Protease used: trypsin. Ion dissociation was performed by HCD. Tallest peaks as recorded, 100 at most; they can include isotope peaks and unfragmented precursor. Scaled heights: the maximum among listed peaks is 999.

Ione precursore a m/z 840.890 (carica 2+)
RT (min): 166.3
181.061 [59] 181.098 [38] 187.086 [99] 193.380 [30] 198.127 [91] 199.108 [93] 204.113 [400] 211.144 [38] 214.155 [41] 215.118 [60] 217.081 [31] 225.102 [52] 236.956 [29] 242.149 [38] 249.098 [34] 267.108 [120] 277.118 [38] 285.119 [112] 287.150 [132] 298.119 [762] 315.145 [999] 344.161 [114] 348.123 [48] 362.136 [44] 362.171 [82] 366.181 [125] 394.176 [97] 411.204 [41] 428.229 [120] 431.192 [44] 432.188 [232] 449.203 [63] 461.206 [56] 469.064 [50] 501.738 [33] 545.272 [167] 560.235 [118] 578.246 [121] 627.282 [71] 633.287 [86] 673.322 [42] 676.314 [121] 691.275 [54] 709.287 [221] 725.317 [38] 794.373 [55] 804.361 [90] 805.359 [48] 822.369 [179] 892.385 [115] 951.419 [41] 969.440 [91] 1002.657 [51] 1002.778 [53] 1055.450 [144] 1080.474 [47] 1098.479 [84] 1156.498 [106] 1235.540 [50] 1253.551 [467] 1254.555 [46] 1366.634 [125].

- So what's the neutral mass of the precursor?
  1679.765 Da. Working: subtract the proton mass 1.00728 from the m/z, then multiply by 2.

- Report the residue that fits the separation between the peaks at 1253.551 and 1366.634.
  The step is 113.083; leucine or isoleucine (L/I) has residue mass 113.084 and matches it.

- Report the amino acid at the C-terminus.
  Histidine (H).

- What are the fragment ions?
  * 181.098 = internal PT-H2O
* 199.108 = internal PT
* 211.144 = internal LP
* 214.155 = internal QL-CO
* 217.081 = internal SE
* 242.149 = internal QL
* 267.108 = y2-H2O
* 277.118 = internal FE
* 285.119 = y2
* 287.150 = a2
* 298.119 = b2-NH3
* 315.145 = b2
* 344.161 = internal PTY-H2O
* 348.123 = internal SEM
* 362.171 = internal PTY
* 394.176 = y6-H2O++
* 411.204 = b3-NH3
* 428.229 = b3
* 432.188 = y3
* 449.203 = internal PTYS
* 461.206 = internal SEML
* 545.272 = y4
* 578.246 = internal PTYSE
* 627.282 = y10++
* 676.314 = y5
* 709.287 = internal PTYSEM
* 892.385 = y7
* 1055.450 = y8
* 1156.498 = y9
* 1235.540 = y10-H2O
* 1253.551 = y10
* 1254.555 = y10 iso1
* 1366.634 = y11

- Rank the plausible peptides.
  WQLPTYSEMLFEH
Certainty: high
Close rivals: nothing close

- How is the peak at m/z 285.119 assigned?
  The annotation at m/z 285.119 is y2, which stands for the last 2 residues (EH), charge 1+.